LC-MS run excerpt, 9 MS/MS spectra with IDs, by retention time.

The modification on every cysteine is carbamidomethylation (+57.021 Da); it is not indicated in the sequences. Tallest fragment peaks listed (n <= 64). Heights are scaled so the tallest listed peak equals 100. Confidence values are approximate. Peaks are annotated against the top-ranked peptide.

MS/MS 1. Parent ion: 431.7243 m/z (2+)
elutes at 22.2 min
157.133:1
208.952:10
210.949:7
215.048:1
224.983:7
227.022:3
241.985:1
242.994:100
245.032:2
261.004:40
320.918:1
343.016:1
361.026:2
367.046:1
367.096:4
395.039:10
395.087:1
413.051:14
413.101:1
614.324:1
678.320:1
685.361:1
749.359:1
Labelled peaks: 157.13 = a2, 614.32 = y5-CH4SO, 678.32 = y5, 685.36 = y6-CH4SO, 749.36 = y6
Sequence: LAEIM[+15.9949]NR
ID confidence: 90%
Monoisotopic mass: 861.4378 Da; Matched intensity: 3%; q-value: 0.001

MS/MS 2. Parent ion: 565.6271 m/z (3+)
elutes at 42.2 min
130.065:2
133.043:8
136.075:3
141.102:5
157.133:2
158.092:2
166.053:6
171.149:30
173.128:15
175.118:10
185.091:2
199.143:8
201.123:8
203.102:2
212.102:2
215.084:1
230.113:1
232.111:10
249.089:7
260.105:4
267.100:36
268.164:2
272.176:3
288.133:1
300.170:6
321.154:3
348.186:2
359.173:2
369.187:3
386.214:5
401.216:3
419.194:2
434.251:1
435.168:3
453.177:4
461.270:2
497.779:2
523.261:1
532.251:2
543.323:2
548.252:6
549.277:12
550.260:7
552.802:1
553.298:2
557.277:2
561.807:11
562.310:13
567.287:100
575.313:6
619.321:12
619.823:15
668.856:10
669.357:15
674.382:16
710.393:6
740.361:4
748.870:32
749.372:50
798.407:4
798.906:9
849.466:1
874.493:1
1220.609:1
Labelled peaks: 133.04 = Imm-C(cam), 158.09 = y1-NH3, 171.15 = a2, 175.12 = y1, 199.14 = b2, 359.17 = b3, 369.19 = y3-NH3, 386.21 = y3, 497.78 = y8++, 553.30 = y9-NH3++, 561.81 = y9++, 562.31 = y9++ 13C, 619.32 = y10++, 619.82 = y10++ 13C, 668.86 = y11++, 669.36 = y11++ 13C, 710.39 = y6, 740.36 = y12-NH3++, 748.87 = y12++, 749.37 = y12++ 13C, 798.41 = y13++, 849.47 = y7-NH3, 1220.61 = y10-NH3
Sequence: VVCVDQQRPNIPNR
ID confidence: 99%
Monoisotopic mass: 1693.8682 Da; Matched intensity: 45%; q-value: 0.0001; Protein match: Activin receptor type-1 (ACVR1, Q04771); Residues: 447-460; Organism: Homo sapiens

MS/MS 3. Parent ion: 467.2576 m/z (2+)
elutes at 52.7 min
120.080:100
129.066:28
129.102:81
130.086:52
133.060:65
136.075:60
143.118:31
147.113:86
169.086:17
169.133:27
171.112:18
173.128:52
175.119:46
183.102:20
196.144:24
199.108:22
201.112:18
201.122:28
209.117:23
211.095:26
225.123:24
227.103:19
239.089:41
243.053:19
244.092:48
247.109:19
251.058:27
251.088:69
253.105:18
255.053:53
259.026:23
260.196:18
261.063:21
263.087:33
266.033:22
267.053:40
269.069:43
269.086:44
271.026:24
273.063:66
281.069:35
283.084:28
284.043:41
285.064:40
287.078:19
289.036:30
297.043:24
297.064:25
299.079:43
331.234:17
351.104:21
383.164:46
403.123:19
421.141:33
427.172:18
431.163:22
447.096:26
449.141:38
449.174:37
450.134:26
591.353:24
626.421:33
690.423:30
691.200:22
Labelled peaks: 129.10 = y1-H2O, 130.09 = y1-NH3, 147.11 = y1, 244.09 = b2, 260.20 = y2, 331.23 = y3, 591.35 = y5, 626.42 = y6-CH4SO, 690.42 = y6
Sequence: DQVM[+15.9949]LALK
ID confidence: 90%
Monoisotopic mass: 932.5001 Da; Matched intensity: 18%; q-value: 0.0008; Protein match: Thyroid receptor-interacting protein 11 (TRIP11, Q15643); Residues: 1547-1554; Organism: Homo sapiens

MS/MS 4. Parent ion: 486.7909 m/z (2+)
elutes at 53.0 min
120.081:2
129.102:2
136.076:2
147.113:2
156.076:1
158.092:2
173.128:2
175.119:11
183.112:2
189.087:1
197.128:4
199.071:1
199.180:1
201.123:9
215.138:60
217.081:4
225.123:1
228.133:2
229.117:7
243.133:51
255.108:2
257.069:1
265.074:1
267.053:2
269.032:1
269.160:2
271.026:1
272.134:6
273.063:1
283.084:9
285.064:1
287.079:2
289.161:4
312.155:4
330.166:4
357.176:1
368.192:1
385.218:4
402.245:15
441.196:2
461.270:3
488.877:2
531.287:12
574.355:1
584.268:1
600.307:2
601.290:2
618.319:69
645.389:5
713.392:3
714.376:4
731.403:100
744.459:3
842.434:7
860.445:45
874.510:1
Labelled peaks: 129.10 = y1-H2O, 147.11 = y1, 201.12 = a2, 229.12 = b2, 461.27 = y4, 574.36 = y5, 645.39 = y6, 744.46 = y7
Sequence: VEVALSNIK
ID confidence: 90%
Monoisotopic mass: 971.5651 Da; Matched intensity: 6%; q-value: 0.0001; Protein match: Inhibitor of nuclear factor kappa-B kinase subunit alpha (CHUK, O15111); Residues: 625-633; Organism: Homo sapiens

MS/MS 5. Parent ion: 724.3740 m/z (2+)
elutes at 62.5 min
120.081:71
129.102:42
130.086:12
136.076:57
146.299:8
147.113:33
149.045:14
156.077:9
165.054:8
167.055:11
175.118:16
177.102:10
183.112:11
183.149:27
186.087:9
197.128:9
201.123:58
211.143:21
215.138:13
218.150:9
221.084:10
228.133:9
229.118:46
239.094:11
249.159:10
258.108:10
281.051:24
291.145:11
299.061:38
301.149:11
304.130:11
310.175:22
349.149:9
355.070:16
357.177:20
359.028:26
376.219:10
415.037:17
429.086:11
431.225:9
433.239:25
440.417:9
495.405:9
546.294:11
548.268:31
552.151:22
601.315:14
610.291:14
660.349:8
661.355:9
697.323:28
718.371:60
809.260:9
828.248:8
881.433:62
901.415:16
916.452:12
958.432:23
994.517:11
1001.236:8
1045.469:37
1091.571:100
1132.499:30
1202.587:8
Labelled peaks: 129.10 = y1-H2O, 130.09 = y1-NH3, 136.08 = Imm-Y, 147.11 = y1, 183.15 = int(PL-CO), 201.12 = a2, 211.14 = int(PL), 218.15 = y2, 229.12 = b2, 258.11 = int(EQ), 357.18 = b3, 376.22 = y4, 431.23 = int(PLYG), 433.24 = y5, 546.29 = y11++, 548.27 = y6, 601.32 = y12-H2O++, 661.36 = y7, 718.37 = y8, 881.43 = y9, 994.52 = y10, 1091.57 = y11
Sequence: VEQPLYGLDGSAAK
ID confidence: 99%
Monoisotopic mass: 1446.7355 Da; Matched intensity: 50%; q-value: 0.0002; Protein match: Serine/threonine-protein kinase tousled-like 2 (TLK2, Q86UE8); Residues: 124-137; Organism: Homo sapiens

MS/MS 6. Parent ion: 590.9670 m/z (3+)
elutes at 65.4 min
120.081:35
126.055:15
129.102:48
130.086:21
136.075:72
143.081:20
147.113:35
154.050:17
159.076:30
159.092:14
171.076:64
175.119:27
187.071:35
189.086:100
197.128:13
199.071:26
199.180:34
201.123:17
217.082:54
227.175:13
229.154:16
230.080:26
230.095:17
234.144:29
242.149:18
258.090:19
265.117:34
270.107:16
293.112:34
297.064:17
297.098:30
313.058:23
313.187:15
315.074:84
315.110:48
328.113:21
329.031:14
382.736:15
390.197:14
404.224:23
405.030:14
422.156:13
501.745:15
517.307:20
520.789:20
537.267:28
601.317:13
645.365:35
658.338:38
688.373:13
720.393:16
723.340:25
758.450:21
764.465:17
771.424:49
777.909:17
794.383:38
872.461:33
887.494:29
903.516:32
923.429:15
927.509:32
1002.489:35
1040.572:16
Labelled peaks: 129.10 = y1-H2O, 130.09 = y1-NH3, 147.11 = y1, 189.09 = a2, 199.07 = b2-H2O, 217.08 = b2, 234.14 = y2, 520.79 = y10++, 720.39 = y14++, 777.91 = y15++, 903.52 = y9, 1040.57 = y10
Sequence: SEDTAVQHGLEGLSISK
ID confidence: 90%
Monoisotopic mass: 1769.8796 Da; Matched intensity: 23%; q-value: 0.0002; Protein match: Interferon-induced protein with tetratricopeptide repeats 3 (IFIT3, O14879); Residues: 374-390; Organism: Homo sapiens
Probably mixed in: AALGVLGPEVEK, 2+, precursor 591.84. Ions: 143.08 = b2, 313.19 = b4, 601.32 = y5, 658.34 = y6, 771.42 = y7, 927.51 = y9

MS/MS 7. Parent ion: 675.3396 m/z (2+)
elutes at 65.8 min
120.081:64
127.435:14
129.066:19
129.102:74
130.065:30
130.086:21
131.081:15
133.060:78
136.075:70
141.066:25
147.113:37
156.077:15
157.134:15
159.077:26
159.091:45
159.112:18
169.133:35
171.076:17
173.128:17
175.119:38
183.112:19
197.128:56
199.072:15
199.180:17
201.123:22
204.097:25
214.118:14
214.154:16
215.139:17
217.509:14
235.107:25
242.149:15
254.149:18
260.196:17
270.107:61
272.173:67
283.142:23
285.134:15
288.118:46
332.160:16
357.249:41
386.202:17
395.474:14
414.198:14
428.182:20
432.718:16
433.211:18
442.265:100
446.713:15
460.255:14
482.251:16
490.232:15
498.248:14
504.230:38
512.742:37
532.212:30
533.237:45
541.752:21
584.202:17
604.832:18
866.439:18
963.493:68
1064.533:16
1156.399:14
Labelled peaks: 129.10 = y1-H2O, 130.09 = y1-NH3, 131.08 = a2, 136.08 = Imm-Y, 141.07 = b2-H2O, 147.11 = y1, 159.08 = b2, 260.20 = y2, 270.11 = b3-H2O, 288.12 = b3, 332.16 = int(PYA), 357.25 = y3, 482.25 = y9++, 866.44 = y8, 963.49 = y9
Sequence: ASEVPYASGMPIK
ID confidence: 99%
Monoisotopic mass: 1348.6697 Da; Matched intensity: 30%; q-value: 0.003

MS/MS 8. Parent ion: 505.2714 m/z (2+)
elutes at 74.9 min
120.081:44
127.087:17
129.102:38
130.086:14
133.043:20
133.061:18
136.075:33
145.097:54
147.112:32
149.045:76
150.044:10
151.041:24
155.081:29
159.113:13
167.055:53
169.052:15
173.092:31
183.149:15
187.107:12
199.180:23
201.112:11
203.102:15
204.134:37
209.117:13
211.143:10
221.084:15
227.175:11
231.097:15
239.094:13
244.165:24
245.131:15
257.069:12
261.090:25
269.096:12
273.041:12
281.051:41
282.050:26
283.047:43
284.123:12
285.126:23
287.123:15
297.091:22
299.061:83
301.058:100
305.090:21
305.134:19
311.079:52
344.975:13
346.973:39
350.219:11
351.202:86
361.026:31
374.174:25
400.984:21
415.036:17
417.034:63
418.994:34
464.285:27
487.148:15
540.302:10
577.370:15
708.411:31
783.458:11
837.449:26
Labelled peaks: 120.08 = Imm-F, 129.10 = y1-H2O, 130.09 = y1-NH3, 145.10 = a2, 147.11 = y1, 155.08 = b2-H2O, 173.09 = b2, 187.11 = y2-NH3, 204.13 = y2, 284.12 = b3-H2O, 351.20 = y3, 374.17 = int(EML), 464.29 = y4, 577.37 = y5, 708.41 = y6, 837.45 = y7
Sequence: ATEMLIFGK
ID confidence: 99%
Monoisotopic mass: 1008.5314 Da; Matched intensity: 29%; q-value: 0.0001; Protein match: Enoyl-CoA delta isomerase 2 (ECI2, O75521); Residues: 296-304; Organism: Homo sapiens

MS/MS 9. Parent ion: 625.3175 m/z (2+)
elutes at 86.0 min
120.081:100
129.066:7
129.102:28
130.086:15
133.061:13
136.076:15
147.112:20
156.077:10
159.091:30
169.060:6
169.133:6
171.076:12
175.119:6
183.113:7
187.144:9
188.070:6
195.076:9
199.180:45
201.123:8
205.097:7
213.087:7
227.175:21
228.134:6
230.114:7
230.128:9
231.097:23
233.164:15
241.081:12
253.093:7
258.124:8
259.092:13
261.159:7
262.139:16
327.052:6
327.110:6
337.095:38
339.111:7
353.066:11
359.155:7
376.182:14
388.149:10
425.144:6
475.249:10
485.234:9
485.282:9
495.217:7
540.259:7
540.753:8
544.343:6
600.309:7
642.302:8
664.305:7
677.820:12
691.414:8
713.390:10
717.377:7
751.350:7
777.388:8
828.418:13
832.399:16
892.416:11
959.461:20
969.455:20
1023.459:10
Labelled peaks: 175.12 = y1, 199.18 = a2, 227.18 = b2, 485.28 = y4-CH4SO, 600.31 = y5-CH4SO, 664.31 = y5, 713.39 = y6-CH4SO, 777.39 = y6, 828.42 = y7-CH4SO, 892.42 = y7, 959.46 = y8-CH4SO, 1023.46 = y8
Sequence: LLMDLDINM[+15.9949]R
ID confidence: 90%
Monoisotopic mass: 1248.6206 Da; Matched intensity: 20%; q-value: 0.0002; Protein match: Dual specificity mitogen-activated protein kinase kinase 3 (MAP2K3, P46734); Residues: 107-116; Organism: Homo sapiens

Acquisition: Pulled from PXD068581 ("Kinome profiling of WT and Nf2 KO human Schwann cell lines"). Organism of origin: Homo sapiens. Sample details: strain: hTERT ipn02.3 2lambda Schwann cell line; material: cultured Schwann cells; genotype: NF2 knockout; clone: NF2 knockout clone 3; medium: DMEM with 10% fetal bovine serum; extract: multiplexed kinase inhibitor bead (MIB) enrichment. Peptides were produced with trypsin as the protease. Recorded with HCD fragmentation (instrument: Q Exactive HF).